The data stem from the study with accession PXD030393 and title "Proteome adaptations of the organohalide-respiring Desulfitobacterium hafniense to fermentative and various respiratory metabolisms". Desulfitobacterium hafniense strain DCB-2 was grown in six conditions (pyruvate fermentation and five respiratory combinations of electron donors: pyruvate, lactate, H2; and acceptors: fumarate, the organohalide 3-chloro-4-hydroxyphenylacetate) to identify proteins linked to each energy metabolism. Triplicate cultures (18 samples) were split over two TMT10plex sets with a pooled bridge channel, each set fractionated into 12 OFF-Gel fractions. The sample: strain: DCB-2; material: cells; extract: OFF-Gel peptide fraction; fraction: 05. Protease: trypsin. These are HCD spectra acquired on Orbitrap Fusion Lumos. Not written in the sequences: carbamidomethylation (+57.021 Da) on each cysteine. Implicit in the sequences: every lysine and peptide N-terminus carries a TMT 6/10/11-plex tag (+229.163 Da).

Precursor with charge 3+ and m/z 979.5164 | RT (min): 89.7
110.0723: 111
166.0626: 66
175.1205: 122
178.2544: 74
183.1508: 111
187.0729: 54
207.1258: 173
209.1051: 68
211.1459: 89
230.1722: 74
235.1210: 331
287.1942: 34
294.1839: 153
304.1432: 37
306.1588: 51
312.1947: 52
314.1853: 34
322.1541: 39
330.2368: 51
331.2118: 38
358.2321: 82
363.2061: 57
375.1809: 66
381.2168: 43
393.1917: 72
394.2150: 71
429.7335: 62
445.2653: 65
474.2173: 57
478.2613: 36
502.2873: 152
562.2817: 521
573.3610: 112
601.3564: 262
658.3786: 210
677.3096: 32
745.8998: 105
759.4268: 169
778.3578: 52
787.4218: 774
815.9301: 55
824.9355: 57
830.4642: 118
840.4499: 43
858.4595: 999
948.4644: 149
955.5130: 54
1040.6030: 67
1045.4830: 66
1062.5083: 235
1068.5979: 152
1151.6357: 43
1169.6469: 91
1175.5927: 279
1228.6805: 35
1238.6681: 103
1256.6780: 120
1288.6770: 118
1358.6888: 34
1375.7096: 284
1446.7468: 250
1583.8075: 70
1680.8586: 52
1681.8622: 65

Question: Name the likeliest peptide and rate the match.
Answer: GASGVGEAPLTSPHASIINGITDACGVR - 99%

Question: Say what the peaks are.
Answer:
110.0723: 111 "imm(H)"
166.0626: 66 "?"
175.1205: 122 "y1"
178.2544: 74 "?"
183.1508: 111 "int(PL-CO)"
187.0729: 54 "int(GE)"
207.1258: 173 "int(PH-CO)"
209.1051: 68 "int(HA)"
211.1459: 89 "int(PL)"
230.1722: 74 "cleaved tag"
235.1210: 331 "int(PH)"
287.1942: 34 "b1"
294.1839: 153 "int(PLT-H2O)"
304.1432: 37 "int(SPH-H2O)"
306.1588: 51 "int(PHA)"
312.1947: 52 "int(PLT)"
314.1853: 34 "y3-NH3"
322.1541: 39 "int(SPH)"
330.2368: 51 "a2"
331.2118: 38 "y3"
358.2321: 82 "b2"
363.2061: 57 "?"
375.1809: 66 "?"
381.2168: 43 "?"
393.1917: 72 "int(SPHA)"
394.2150: 71 "?"
429.7335: 62 "?"
445.2653: 65 "b3"
474.2173: 57 "y4-NH3"
478.2613: 36 "?"
502.2873: 152 "b4"
562.2817: 521 "y5"
573.3610: 112 "a5"
601.3564: 262 "b5"
658.3786: 210 "b6"
677.3096: 32 "y6"
745.8998: 105 "b14^2"
759.4268: 169 "a7"
778.3578: 52 "y7"
787.4218: 774 "b7"
815.9301: 55 "b16-H2O^2"
824.9355: 57 "b16^2"
830.4642: 118 "a8"
840.4499: 43 "b8-H2O"
858.4595: 999 "b8"
948.4644: 149 "y9"
955.5130: 54 "b9"
1040.6030: 67 "a10"
1045.4830: 66 "y10-NH3"
1062.5083: 235 "y10"
1068.5979: 152 "b10"
1151.6357: 43 "b11-H2O"
1169.6469: 91 "b11"
1175.5927: 279 "y11"
1228.6805: 35 "a12"
1238.6681: 103 "b12-H2O"
1256.6780: 120 "b12"
1288.6770: 118 "y12"
1358.6888: 34 "y13-NH3"
1375.7096: 284 "y13"
1446.7468: 250 "y14"
1583.8075: 70 "y15"
1680.8586: 52 "y16"
1681.8622: 65 "y16 13C"

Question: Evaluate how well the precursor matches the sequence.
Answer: The expected m/z is 979.5081, making the error +8.5 ppm.

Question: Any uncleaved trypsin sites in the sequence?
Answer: No missed sites.